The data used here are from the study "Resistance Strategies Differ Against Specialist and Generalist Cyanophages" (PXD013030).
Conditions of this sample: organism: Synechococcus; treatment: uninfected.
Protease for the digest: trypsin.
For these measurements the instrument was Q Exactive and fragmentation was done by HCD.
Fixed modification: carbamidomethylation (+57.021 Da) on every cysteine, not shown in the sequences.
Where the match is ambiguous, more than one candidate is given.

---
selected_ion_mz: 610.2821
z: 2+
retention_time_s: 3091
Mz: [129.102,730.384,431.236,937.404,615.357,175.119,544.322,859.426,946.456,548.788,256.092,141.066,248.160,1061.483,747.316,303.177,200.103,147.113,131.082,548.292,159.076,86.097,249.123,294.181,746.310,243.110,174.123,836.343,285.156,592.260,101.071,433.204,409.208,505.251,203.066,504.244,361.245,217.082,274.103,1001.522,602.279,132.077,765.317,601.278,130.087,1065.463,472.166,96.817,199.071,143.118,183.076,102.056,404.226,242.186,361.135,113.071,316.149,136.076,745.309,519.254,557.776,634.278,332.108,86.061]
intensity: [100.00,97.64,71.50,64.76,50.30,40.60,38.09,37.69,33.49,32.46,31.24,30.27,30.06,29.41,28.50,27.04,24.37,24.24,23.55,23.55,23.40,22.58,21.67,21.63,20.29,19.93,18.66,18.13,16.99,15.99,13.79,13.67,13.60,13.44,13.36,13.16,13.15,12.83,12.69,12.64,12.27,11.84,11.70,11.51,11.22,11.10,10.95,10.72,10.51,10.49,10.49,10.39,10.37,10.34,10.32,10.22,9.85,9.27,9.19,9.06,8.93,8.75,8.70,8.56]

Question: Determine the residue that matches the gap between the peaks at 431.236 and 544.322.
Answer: Peak-to-peak difference 113.086; matches leucine or isoleucine (L/I), residue mass 113.084.

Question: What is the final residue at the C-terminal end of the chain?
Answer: Arginine (R)

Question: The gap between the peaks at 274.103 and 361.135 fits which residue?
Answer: Measured gap 87.032 versus residue mass 87.032: a match to serine (S).

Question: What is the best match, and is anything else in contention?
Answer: GTDSEDAIQQR
Estimated probability: 99%
Also possible: none in contention

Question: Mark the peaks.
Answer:
mz,ion
175.119,y1+ +R
303.177,y2+ +Q
431.236,y3+ +Q
544.322,y4+ +I
615.357,y5+ +A
730.384,y6+ +D
859.426,y7+ +E
946.456,y8+ +S
1061.483,y9+ +D
159.076,b2+ +GT
274.103,b3+ +D
361.135,b4+ +S
141.066,b2-H2O+
256.092,b3-H2O+
472.166,b5-H2O+
131.082,a2+
601.278,precursor-H2O++
199.071,int. TD-H2O
203.066,int. DS
217.082,int. TD
332.108,int. DSE
86.097,imm(L/I)
101.071,imm(Q)
102.056,imm(E)